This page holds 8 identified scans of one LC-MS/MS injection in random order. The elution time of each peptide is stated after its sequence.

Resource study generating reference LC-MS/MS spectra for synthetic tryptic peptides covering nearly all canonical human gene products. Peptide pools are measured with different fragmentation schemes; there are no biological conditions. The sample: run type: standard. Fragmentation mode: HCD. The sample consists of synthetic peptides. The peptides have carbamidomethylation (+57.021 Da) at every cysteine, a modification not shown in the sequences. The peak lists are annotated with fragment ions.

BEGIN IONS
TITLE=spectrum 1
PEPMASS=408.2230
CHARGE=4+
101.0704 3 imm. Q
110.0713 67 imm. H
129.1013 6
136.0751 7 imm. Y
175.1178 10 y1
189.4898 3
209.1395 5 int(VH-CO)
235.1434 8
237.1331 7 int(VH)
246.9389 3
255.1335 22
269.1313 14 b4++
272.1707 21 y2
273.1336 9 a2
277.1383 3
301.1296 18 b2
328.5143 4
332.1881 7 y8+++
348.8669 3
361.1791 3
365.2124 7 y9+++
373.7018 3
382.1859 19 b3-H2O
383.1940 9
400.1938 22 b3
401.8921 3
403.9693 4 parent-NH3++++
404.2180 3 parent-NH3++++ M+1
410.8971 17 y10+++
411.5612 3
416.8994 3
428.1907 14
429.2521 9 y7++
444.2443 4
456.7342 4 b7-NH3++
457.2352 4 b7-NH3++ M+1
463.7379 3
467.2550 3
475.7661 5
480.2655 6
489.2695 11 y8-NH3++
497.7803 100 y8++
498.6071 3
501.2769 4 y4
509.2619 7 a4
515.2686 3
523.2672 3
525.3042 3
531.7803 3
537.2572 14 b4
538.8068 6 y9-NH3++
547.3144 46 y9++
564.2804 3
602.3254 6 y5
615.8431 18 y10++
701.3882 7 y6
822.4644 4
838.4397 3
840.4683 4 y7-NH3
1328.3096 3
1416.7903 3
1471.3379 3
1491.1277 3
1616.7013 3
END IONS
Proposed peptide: HYVHVHRVTTQPR (99%)
RT (min): 11.3

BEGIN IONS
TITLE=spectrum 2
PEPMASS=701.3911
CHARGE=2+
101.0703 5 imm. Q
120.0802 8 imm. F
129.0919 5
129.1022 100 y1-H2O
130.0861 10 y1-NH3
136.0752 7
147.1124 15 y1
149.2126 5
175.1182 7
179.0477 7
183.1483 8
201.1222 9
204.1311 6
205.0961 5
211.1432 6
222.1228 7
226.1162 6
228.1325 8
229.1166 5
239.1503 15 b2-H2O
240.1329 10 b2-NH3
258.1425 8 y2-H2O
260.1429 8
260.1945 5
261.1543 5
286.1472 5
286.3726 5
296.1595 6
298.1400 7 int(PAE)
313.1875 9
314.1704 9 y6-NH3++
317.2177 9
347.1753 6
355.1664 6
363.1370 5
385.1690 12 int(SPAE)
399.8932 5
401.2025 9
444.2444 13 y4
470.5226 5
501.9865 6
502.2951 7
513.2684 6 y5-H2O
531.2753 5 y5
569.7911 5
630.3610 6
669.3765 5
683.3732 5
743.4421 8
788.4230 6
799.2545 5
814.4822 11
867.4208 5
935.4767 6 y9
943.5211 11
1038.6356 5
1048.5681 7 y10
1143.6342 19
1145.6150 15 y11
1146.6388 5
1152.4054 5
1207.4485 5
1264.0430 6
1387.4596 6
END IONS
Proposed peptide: KQPLFGSLSPAEK (99%)
RT (min): 32.7

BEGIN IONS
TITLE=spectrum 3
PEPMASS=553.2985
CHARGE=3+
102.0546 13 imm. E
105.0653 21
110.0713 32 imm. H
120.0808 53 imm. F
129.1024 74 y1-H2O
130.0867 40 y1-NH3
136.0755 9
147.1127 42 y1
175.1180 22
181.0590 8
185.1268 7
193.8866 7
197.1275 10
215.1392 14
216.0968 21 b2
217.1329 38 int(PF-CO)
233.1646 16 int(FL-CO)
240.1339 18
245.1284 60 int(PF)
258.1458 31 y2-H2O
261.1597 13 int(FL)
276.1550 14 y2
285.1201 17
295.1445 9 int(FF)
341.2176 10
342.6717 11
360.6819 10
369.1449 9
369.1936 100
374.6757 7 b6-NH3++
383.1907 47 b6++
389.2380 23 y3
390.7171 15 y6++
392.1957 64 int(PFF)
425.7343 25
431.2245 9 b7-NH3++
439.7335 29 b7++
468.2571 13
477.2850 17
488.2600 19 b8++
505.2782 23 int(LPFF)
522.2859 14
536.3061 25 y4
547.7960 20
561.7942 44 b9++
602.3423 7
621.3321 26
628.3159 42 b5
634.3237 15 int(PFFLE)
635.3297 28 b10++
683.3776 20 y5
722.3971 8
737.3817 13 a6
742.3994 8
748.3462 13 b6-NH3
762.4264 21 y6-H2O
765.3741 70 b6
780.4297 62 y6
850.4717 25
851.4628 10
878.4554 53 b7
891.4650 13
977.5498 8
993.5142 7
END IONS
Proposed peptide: SQQQRHLPFFLEK (98%)
RT (min): 35.1

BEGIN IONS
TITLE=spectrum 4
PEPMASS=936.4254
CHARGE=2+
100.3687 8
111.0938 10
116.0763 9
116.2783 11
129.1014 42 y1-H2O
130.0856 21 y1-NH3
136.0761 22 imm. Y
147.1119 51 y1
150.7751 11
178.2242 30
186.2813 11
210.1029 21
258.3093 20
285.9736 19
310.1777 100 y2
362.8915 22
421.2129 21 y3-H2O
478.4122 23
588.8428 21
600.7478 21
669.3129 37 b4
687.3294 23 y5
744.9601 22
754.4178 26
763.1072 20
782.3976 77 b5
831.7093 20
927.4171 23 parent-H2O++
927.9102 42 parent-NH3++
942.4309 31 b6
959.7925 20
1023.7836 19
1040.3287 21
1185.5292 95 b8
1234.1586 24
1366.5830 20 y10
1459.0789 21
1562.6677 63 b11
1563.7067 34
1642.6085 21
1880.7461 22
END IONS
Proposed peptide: RYWYICQDFTEYK (99%)
RT (min): 40.2

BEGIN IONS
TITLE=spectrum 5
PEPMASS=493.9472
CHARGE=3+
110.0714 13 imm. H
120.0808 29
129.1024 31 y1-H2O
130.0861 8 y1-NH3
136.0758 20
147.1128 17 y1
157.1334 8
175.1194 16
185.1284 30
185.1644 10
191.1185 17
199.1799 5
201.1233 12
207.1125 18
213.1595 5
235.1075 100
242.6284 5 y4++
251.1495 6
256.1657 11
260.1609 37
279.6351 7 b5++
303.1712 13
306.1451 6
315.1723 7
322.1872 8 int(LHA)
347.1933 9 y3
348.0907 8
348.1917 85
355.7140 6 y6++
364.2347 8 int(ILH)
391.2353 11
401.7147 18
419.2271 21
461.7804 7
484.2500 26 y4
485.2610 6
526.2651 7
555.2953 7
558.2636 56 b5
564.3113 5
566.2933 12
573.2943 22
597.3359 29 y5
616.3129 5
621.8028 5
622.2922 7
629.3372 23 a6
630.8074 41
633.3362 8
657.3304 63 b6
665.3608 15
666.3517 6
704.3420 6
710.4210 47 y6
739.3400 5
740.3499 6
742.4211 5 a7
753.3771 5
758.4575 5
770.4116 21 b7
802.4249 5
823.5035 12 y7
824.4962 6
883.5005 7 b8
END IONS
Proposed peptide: TRDANVIILHAEK (99%)
RT (min): 25.6

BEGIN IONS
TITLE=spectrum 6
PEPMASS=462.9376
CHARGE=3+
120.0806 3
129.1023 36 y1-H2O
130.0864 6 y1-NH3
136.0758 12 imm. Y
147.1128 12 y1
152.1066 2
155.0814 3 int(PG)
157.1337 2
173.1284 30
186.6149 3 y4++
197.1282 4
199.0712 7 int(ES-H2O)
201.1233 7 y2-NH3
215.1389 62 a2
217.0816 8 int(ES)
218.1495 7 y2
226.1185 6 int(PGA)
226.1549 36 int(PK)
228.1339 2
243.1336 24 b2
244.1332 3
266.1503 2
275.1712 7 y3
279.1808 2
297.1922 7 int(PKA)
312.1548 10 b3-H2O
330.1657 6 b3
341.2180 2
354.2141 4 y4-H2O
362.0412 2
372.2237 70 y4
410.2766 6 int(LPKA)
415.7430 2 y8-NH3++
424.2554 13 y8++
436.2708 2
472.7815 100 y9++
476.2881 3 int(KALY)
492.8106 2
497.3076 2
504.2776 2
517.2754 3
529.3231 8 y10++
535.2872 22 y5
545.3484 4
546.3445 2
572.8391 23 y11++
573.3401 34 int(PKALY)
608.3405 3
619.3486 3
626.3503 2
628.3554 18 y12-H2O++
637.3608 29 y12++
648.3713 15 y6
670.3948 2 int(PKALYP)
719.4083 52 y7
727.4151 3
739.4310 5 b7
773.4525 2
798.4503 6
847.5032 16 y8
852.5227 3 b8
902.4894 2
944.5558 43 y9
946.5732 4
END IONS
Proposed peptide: LESLPKALYPGAK (99%)
RT (min): 34.7

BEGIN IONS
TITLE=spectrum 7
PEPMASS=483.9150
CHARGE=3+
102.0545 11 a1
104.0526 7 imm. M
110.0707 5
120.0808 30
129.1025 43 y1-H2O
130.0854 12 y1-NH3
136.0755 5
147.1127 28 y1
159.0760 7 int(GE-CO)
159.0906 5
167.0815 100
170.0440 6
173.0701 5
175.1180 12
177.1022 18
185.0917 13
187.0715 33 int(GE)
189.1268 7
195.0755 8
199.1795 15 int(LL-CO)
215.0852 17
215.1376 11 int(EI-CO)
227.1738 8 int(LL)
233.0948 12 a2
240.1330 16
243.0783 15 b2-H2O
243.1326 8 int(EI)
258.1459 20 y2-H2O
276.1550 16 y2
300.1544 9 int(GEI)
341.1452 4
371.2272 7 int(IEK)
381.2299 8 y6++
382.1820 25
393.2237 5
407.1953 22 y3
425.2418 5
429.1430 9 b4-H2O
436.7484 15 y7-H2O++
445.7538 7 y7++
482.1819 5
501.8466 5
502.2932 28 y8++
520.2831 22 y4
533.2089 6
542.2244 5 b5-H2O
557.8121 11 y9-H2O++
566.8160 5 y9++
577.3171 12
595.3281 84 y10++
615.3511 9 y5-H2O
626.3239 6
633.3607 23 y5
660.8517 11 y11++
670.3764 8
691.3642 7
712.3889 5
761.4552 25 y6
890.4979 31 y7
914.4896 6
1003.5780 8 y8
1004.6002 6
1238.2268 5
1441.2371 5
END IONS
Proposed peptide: EMGEIEKLLMEK (99%)
RT (min): 45.4

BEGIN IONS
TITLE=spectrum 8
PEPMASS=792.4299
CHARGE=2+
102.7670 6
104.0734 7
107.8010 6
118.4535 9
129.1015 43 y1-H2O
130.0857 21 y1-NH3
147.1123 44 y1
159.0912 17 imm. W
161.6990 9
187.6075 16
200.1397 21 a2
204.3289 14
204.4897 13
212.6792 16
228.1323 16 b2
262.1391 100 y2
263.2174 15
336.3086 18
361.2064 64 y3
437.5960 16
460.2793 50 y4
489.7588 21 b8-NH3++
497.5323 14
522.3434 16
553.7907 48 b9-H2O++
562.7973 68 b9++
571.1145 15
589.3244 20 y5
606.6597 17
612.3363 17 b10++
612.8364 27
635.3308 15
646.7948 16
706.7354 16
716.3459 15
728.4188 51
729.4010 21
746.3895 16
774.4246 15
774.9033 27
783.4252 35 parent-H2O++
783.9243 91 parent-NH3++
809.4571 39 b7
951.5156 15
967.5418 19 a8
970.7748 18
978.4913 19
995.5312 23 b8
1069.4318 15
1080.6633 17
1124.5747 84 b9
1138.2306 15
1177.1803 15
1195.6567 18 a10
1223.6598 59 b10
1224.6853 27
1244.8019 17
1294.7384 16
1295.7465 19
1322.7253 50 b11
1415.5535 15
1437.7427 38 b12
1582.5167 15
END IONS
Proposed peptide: QVLRSPQWEVVDK (99%)
RT (min): 32.3